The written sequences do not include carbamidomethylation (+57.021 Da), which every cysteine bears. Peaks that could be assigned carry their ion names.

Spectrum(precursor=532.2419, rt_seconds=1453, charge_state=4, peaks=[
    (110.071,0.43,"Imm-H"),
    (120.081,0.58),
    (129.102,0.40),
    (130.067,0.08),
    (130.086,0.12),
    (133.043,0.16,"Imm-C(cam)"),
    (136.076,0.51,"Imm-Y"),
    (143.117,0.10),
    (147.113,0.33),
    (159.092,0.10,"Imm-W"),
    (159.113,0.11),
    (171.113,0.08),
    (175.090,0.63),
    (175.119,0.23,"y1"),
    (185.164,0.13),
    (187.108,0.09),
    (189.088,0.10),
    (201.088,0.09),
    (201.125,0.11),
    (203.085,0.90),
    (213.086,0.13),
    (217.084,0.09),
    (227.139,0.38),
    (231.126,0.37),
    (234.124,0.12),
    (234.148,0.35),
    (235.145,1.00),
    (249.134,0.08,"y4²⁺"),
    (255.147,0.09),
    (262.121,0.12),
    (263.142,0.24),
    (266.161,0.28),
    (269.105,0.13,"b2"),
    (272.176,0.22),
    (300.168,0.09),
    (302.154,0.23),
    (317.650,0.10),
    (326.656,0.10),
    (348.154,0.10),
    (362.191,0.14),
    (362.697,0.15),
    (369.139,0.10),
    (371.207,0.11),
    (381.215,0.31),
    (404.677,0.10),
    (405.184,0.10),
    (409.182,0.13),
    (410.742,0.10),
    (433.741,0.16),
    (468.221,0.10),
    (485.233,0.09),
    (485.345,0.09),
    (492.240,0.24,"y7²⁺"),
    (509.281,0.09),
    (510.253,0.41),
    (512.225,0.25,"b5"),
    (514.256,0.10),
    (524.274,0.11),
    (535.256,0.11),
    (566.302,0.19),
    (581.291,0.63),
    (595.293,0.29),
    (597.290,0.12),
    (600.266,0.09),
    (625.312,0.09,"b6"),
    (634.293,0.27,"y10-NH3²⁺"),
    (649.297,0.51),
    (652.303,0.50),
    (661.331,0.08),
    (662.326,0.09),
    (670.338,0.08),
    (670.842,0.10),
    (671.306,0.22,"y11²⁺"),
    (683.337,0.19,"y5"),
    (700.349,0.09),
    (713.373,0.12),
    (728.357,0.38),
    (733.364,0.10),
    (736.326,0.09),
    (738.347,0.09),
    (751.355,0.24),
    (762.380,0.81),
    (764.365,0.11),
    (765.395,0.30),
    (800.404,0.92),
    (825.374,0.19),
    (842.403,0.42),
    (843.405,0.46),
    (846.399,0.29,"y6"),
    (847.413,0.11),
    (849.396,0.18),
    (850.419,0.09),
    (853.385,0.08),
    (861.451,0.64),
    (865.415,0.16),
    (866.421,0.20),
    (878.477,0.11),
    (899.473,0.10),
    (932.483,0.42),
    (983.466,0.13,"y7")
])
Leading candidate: MHSVGICGSDVHYWQHGR
Confidence in the match: 90%
Chemical formula: C91H132N30O26S2
Bond coverage: 9 of 17
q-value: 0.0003
Organism: Bos taurus
Observed mass: 2124.938 Da
Probable second peptide in the scan: WLAVPDHAR [z=2] - b2 300.17, b3 371.21, y5 595.29, y7 765.40, y8 878.48

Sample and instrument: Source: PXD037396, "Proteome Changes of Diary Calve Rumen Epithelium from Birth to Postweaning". Species: Bos taurus. Sample details: strain: Holstein; material: rumen epithelium. Proteins were proteolysed with trypsin. Spectra were recorded on Q Exactive HF using HCD fragmentation.